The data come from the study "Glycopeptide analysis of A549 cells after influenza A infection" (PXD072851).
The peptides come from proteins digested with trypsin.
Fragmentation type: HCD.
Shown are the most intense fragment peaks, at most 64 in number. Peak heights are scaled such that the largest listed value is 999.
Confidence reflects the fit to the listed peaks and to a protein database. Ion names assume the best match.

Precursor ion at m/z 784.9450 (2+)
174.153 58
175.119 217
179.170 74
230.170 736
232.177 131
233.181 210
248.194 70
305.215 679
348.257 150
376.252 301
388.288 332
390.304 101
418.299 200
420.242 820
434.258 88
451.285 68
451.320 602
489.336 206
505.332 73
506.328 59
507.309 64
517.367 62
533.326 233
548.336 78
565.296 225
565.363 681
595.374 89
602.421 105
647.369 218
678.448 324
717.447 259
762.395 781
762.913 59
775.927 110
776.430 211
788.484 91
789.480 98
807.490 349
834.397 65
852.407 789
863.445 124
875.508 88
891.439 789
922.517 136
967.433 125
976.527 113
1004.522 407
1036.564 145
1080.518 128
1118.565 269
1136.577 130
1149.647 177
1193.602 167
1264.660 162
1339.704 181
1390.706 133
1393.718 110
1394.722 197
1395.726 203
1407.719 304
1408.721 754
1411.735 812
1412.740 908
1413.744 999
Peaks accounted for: 451.32 [y1] | 565.36 [y2] | 678.45 [y3] | 807.49 [y4] | 922.52 [y5] | 1036.56 [y6] | 1149.65 [y7] | 420.24 [b1] | 533.33 [b2] | 647.37 [b3] | 762.40 [b4] | 891.44 [b5] | 1004.52 [b6] | 1118.57 [b7] | 548.34 [y2-17] | 789.48 [y4-18] | 505.33 [a2] | 863.45 [a5] | 976.53 [a6] | 776.43 [precursor-17^2] | 305.22 [whole tag]
ID: [TMTpro]-DLNDEINK[TMTpro] - high
Modifications: a TMTpro tag on the N-terminus and a TMTpro tag on K8
Formula: C55[13C]14H115N13[15N]4O23
Theoretical neutral mass: 1567.8703 Da
Error: +3.3 ppm
Backbone bonds with an ion: 7 of 7
Taxon: Homo sapiens
Neutral mass: 1567.875 Da
Apparently also in the isolation window: [TMTpro]-ALLDASETTSTR (2+), giving 175.12 [y1] | 489.34 [b2] | 565.30 [y5] | 602.42 [b3] | 717.45 [b4] | 788.48 [b5] | 852.41 [y8] | 967.43 [y9] | 1080.52 [y10] | 1193.60 [y11]